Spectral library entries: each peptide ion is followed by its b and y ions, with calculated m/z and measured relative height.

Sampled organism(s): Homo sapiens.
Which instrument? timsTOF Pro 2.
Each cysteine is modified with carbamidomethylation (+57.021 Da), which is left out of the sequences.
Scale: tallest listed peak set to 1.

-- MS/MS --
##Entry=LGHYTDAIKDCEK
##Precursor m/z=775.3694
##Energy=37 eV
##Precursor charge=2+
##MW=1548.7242
308.172: 0.80 b3
436.186: 1.00 y3
572.283: 0.63 b5
679.308: 0.64 y5
758.347: 0.57 b7
863.429: 0.36 y7
1079.504: 0.59 y9
1114.553: 0.29 b10

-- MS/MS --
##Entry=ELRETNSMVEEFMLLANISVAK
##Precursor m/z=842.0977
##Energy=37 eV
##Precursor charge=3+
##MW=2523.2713
317.218: 0.58 y3
399.235: 0.54 b3
404.250: 0.46 y4
517.334: 0.12 y5
528.278: 0.57 b4
530.758: 0.49 b9(2+)
595.280: 0.66 b10(2+)
631.377: 0.75 y6
659.801: 0.68 b11(2+)
668.371: 0.64 y12(2+)
702.414: 1.00 y7
733.335: 0.64 b12(2+)
743.368: 0.48 b6
782.426: 0.54 y14(2+)
798.855: 0.58 b13(2+)
815.499: 0.48 y8
830.400: 0.30 b7
855.397: 0.71 b14(2+)
911.939: 0.29 b15(2+)
928.583: 0.52 y9
947.458: 0.26 b16(2+)
948.484: 0.55 y17(2+)
961.441: 0.27 b8
999.008: 0.34 y18(2+)
1004.479: 0.49 b17(2+)
1059.623: 0.54 y10
1060.509: 0.45 b9
1061.021: 0.59 b18(2+)
1063.529: 0.11 y19(2+)
1154.072: 0.24 b20(2+)
1189.552: 0.52 b10
1189.590: 0.39 b21(2+)
1198.122: 0.21 y21(2+)
1206.692: 0.58 y11
1318.594: 0.30 b11
1464.777: 0.23 y13
1596.703: 0.39 b13

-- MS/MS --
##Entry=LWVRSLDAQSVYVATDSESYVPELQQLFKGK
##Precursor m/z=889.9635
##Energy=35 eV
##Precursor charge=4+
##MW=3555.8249
300.171: 0.91 b2
535.293: 0.90 b9(2+)
555.340: 0.77 b4
578.809: 0.93 b10(2+)
594.343: 0.58 y10(2+)
628.343: 0.61 b11(2+)
709.875: 0.89 b12(2+)
755.456: 0.47 b6
759.409: 0.67 b13(2+)
794.928: 0.61 b14(2+)
833.446: 0.68 y14(2+)
876.962: 0.15 y15(2+)
934.475: 0.26 y16(2+)
941.520: 0.51 b8
984.999: 0.54 y17(2+)
1011.002: 0.55 b18(2+)
1020.518: 1.00 y18(2+)
1069.579: 0.33 b9
1070.052: 0.83 y19(2+)
1151.584: 0.56 y20(2+)
1156.611: 0.63 b10
1187.678: 0.31 y10
1255.679: 0.31 b11

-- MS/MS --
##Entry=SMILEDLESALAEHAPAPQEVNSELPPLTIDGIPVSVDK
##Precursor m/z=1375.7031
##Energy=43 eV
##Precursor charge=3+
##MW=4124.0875
644.361: 0.56 y6
725.911: 0.63 y14(2+)
1067.012: 1.00 b20(2+)
1173.568: 0.45 b22(2+)
1202.597: 0.38 b11
1338.147: 0.59 b25(2+)
1353.762: 0.35 y13
1450.815: 0.37 y14
1598.808: 0.20 b30(2+)

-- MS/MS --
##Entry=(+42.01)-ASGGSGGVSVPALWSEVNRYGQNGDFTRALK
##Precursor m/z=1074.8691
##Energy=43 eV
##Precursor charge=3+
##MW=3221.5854
315.130: 0.72 b4
402.162: 0.48 b5
459.183: 0.59 b6
516.205: 0.81 b7
801.374: 0.45 b10
907.500: 0.53 y8
1037.503: 1.00 b21(2+)
1211.617: 0.48 y21(2+)
1261.151: 0.53 y22(2+)
1304.667: 0.47 y23(2+)
1411.223: 0.85 y26(2+)

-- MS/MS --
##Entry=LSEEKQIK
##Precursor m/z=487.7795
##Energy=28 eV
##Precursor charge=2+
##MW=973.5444
201.123: 0.08 b2
260.197: 0.04 y2
330.166: 0.06 b3
388.255: 0.04 y3
459.209: 0.11 b4
516.350: 0.16 y4
645.393: 0.48 y5
774.436: 1.00 y6
828.446: 0.03 b7

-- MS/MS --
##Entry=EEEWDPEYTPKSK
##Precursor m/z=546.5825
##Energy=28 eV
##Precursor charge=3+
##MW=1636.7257
259.092: 0.43 b2
280.674: 0.29 y5(2+)
362.205: 0.38 y6(2+)
362.240: 0.07 y3
459.293: 0.27 y4
475.253: 0.60 y8(2+)
532.767: 1.00 y9(2+)
560.340: 0.48 y5
625.806: 0.34 y10(2+)
689.241: 0.12 b5
690.328: 0.41 y11(2+)
723.404: 0.37 y6
754.849: 0.14 y12(2+)
786.294: 0.21 b6
852.446: 0.19 y7
949.499: 0.45 y8
1064.526: 0.16 y9

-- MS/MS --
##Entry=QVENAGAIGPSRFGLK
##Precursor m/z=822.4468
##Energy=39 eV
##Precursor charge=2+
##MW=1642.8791
317.218: 0.83 y3
471.220: 0.76 b4
542.257: 0.92 b5
599.278: 1.00 b6
670.315: 0.38 b7
783.400: 0.43 b8
804.473: 0.32 y7
840.421: 0.37 b9
861.494: 0.51 y8
974.578: 0.73 y9
1045.615: 0.28 y10
1102.637: 0.80 y11
1173.674: 0.07 y12
1287.717: 0.73 y13
1416.759: 0.51 y14

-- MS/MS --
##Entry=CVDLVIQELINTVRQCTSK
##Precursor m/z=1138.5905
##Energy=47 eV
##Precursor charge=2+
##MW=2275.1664
495.223: 0.66 y4
623.282: 0.40 y5
828.428: 0.55 b7
957.471: 0.31 b8
1070.555: 0.42 b9
1093.542: 0.62 y9
1319.710: 0.06 y11
1448.753: 0.15 y12
1576.811: 1.00 y13
1689.895: 0.47 y14

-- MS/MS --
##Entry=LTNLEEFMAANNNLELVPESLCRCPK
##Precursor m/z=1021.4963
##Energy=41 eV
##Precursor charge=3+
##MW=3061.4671
329.182: 0.79 b3
404.196: 0.76 y3
442.266: 0.42 b4
571.309: 0.58 b5
573.773: 1.00 y9(2+)
700.351: 0.51 b6
744.371: 0.76 y12(2+)
847.420: 0.17 b7
857.934: 0.33 y14(2+)
914.956: 0.57 y15(2+)
971.977: 0.20 y16(2+)
978.460: 0.08 b8
1007.496: 0.77 y17(2+)
1043.014: 0.70 y18(2+)
1049.487: 0.60 y8
1049.497: 0.45 b9
1108.535: 0.44 y19(2+)
1120.534: 0.46 b10
1182.069: 0.56 y20(2+)
1234.577: 0.14 b11
1246.590: 0.65 y21(2+)
1311.111: 0.56 y22(2+)

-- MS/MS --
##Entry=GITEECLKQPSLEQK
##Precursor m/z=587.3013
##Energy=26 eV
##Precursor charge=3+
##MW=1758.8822
404.214: 0.37 y3
530.246: 0.37 b5
530.261: 0.56 b9(2+)
604.330: 0.42 y5
680.350: 0.87 y11(2+)
701.383: 0.32 y6
744.872: 0.44 y12(2+)
795.396: 1.00 y13(2+)
803.360: 0.25 b7
829.441: 0.48 y7
931.455: 0.20 b8

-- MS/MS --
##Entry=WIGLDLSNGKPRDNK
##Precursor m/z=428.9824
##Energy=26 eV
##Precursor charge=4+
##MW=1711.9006
407.730: 0.99 y7(2+)
470.276: 0.46 b4
508.268: 0.87 y9(2+)
622.323: 0.39 y11(2+)
629.337: 0.28 y5
785.419: 0.81 b7
1015.528: 1.00 y9